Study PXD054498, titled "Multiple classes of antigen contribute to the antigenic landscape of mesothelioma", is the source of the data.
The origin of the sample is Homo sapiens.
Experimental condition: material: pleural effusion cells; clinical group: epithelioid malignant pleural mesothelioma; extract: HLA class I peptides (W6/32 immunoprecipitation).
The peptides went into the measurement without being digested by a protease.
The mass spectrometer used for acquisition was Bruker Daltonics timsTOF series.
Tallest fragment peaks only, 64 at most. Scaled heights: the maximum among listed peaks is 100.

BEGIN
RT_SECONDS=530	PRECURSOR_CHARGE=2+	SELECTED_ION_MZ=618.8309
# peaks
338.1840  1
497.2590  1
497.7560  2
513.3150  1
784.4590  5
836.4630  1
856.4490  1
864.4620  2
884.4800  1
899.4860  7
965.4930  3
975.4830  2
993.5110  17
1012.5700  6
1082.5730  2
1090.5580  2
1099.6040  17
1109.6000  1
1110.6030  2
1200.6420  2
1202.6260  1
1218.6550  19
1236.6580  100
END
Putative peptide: HSIDGRVVEPK
Probability: 0.99
PTMs: none; Chemical formula: C53H89N17O17; Calculated monoisotopic mass: 1235.6622 Da; Precursor error: -12.1 ppm; Bond coverage: 7 of 10; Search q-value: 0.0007; Source protein: Heterogeneous nuclear ribonucleoproteins A2/B1 (HNRNPA2B1, P22626); Taxon: Homo sapiens; Precursor neutral mass: 1235.647 Da
Peak labels: b3 338.1840 | b9 2+ 497.2590 | y7 784.4590 | a8 836.4630 | b8 864.4620 | y8 899.4860 | b9-H2O 975.4830 | b9 993.5110 | y9 1012.5700 | y10-NH3 1082.5730 | b10 1090.5580 | y10 1099.6040 | prec 1236.6580